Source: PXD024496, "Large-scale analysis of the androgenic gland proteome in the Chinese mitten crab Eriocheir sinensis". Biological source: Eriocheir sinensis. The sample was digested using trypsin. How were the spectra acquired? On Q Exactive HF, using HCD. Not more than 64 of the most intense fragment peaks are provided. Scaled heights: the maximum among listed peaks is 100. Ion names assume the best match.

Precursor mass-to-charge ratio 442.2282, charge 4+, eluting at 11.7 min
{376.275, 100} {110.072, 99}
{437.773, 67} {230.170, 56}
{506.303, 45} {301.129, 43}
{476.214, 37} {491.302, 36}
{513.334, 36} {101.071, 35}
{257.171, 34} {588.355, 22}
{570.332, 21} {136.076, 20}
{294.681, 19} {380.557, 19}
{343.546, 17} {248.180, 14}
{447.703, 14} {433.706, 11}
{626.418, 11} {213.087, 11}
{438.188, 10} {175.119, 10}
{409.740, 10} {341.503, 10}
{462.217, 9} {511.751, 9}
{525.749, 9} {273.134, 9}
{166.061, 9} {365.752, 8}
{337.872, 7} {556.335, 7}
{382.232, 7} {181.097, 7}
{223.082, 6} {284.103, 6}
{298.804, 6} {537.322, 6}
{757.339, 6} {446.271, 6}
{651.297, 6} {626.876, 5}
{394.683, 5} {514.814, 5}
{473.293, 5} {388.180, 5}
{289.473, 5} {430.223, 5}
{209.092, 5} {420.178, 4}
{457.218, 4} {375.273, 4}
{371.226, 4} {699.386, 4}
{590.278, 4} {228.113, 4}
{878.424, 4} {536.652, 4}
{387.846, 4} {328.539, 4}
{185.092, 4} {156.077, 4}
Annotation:
mz,ion
376.275,y1
491.302,y2
588.355,y3
294.681,y3(2+)
301.129,b2
438.188,b3
757.339,b6
447.703,b7(2+)
298.804,b7(3+)
476.214,b8(2+)
525.749,b9(2+)
473.293,y2-H2O
699.386,y4-NH3
420.178,b3-H2O
273.134,a2
185.092,internal PD-CO
213.087,internal PD
457.218,internal HYGV
101.071,Q immonium
110.072,H immonium
136.076,Y immonium
230.170,intact tag
Possible identities:
#1 YHHYGVHGVQPDK[+229.1629] [99%]
Error: -3.5 ppm; Cleavages seen: 9 of 12